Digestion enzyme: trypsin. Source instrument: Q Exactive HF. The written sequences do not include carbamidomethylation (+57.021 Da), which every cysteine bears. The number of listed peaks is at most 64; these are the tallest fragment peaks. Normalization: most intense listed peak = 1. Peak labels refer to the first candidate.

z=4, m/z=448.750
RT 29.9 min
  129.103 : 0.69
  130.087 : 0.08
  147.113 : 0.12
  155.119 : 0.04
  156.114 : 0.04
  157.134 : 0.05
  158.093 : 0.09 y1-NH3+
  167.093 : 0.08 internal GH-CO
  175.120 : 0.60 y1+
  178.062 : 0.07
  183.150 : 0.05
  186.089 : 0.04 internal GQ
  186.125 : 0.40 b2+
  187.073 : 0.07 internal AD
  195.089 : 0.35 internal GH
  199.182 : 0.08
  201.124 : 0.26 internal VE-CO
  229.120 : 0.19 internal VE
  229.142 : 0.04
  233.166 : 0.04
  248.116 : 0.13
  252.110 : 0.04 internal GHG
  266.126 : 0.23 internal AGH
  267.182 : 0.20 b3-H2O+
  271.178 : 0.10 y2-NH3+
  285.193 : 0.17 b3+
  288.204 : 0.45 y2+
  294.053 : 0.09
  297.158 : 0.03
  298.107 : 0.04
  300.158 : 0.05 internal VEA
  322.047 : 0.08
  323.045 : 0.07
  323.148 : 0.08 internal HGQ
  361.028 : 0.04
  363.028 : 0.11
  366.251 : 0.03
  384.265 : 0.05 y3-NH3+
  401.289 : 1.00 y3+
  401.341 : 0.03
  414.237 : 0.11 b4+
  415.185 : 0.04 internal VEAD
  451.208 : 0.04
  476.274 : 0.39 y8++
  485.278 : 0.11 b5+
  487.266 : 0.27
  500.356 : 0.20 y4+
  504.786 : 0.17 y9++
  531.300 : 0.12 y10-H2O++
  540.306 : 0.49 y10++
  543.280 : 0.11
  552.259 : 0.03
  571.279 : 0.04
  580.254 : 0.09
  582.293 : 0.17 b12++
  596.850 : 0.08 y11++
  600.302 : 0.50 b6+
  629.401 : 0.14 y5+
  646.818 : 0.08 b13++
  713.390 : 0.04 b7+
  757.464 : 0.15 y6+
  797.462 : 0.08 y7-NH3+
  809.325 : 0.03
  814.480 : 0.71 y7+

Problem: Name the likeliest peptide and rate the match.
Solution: GKVEADIAGHGQEVLIR
Confidence in the match: 99%

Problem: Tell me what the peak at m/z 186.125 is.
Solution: What appears at m/z 186.125 is b2+, namely the first 2 residues (GK), charge 1+.

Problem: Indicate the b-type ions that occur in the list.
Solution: b2, b3, b4, b5, b6, b7, b12 and b13.

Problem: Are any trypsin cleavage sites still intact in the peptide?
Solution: Uncut after K2; total 1.